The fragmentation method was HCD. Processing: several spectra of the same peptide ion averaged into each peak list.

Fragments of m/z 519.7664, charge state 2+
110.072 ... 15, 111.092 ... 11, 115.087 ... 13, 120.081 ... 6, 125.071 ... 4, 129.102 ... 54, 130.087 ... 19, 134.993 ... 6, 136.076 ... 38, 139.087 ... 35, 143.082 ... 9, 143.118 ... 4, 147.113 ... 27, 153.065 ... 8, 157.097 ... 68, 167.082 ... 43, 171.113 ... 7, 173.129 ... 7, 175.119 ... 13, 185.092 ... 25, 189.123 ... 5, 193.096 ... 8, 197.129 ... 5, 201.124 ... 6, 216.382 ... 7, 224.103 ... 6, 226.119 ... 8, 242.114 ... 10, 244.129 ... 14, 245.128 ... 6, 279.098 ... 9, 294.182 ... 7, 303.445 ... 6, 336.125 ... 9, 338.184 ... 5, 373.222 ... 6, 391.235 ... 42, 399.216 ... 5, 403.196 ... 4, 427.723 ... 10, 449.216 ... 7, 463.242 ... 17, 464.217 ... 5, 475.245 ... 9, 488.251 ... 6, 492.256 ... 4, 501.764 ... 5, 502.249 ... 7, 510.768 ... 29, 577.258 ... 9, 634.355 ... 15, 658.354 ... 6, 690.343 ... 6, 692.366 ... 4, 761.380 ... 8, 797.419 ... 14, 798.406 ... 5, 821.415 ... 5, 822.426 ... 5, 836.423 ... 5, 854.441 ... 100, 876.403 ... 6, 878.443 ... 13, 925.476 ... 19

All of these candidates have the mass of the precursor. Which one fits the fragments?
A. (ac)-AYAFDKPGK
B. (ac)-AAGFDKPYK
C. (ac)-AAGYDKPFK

Candidate C. Match counts for b and y ions: 3 for A, 9 for B and 12 for C.

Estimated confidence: near certain, 99%
Identified fragments:
imm(F)	120.08
y1-H2O	129.10
y1-NH3	130.09
imm(Y)	136.08
y1	147.11
a2	157.10
b2-H2O	167.08
b2	185.09
b3-H2O	224.10
b3	242.11
internal-DK	244.13
internal-PF	245.13
internal-YD	279.10
y2	294.18
y3-H2O	373.22
y3	391.24
y6^2	399.22
y7^2	427.72
y8^2	463.24
internal-GYDK	464.22
internal-DKPF	488.25
y5	634.36
y6	797.42
y7-H2O	836.42
y7	854.44
y8	925.48